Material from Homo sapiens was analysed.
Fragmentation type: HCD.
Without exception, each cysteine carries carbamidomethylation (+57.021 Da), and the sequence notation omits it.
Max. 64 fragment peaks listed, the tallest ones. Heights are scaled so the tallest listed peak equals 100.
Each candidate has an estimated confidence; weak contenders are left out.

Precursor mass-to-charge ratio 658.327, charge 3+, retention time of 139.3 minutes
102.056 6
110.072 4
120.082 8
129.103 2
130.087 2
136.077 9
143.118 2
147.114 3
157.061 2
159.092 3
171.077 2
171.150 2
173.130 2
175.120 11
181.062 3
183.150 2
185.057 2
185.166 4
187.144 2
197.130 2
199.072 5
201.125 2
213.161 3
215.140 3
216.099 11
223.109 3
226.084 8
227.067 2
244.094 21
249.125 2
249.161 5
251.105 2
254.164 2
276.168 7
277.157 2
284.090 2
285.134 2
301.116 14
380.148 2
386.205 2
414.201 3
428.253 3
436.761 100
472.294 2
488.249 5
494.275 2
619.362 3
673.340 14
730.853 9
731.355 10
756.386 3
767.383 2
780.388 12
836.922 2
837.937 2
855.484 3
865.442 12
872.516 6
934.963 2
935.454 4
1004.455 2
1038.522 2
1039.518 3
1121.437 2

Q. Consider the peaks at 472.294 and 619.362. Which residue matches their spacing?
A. The residue mass of phenylalanine (F) is 147.068, which matches the gap of 147.068.

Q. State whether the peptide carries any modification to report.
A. Modifications to report: none.

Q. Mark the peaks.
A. 175.120 y1 +R | 472.294 y4 +PTV | 619.362 y5 +F | 872.516 y7 +PR | 436.761 y7++ | 494.275 y8++ +D | 673.340 y11++ +GWD | 730.853 y12++ +D | 780.388 y13++ +V | 836.922 y14++ +L | 865.442 y15++ +G | 244.094 b2 +NE | 301.116 b3 +G | 414.201 b4 +L | 855.484 y7-NH3 | 226.084 b2-H2O | 227.067 b2-NH3 | 284.090 b3-NH3 | 216.099 a2 | 386.205 a4 | 173.130 internal TV-CO | 185.166 internal LV-CO | 201.125 internal TV | 213.161 internal LV | 254.164 internal PR | 102.056 imm E | 120.082 imm F | 159.092 imm W | 731.355 y12++ isotope

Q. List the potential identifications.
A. NEGLVDGWDDPRFPTVR
Reliability: almost certain

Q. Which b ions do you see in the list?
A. b2, b3 and b4.

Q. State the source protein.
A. Bifunctional glutamate/proline--tRNA ligase (EPRS1, P07814), residues 443 to 459.